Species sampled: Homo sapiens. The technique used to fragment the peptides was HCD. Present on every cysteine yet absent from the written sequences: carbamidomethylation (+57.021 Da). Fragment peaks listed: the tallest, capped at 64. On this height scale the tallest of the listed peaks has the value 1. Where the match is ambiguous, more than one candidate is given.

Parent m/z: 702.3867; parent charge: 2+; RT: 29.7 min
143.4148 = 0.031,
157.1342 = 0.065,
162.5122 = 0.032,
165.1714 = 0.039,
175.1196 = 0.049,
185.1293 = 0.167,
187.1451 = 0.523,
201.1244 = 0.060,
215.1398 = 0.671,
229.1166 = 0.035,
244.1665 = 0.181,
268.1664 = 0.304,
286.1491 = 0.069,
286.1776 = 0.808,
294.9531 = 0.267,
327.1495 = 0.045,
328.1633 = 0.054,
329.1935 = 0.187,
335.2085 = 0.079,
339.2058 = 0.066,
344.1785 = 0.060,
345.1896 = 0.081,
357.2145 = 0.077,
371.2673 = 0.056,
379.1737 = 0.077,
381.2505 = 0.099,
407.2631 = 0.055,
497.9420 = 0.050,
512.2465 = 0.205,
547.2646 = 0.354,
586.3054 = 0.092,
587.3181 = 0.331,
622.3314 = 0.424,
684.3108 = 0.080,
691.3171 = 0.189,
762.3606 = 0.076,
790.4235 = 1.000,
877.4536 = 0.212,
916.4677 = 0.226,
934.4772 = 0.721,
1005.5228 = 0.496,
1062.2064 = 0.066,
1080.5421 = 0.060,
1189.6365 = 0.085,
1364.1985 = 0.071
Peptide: TLALAGSPAPSGHPK (99%)
Calculated monoisotopic mass: 1402.7569 Da
Precursor error: +1.4 ppm
Matched intensity: 71%
Cleavages seen: 8 of 14
Neutral mass: 1402.759 Da
Order not fixed by the main ion series: T1-L2, P8-A9, P10-H13, P14-K15
Fragment assignments: 244.1665 y2 +PK, 622.3314 y6, 790.4235 y8 +PA, 877.4536 y9 +S, 934.4772 y10 +G, 1005.5228 y11 +A, 1189.6365 y13 +AL, 215.1398 b2 +TL, 286.1776 b3 +A, 916.4677 y10-H2O, 268.1664 b3-H2O, 381.2505 b4-H2O, 187.1451 a2, 157.1342 LA-CO internal, 185.1293 LA internal, 379.1737 PSGH internal, 547.2646 PAPSGH internal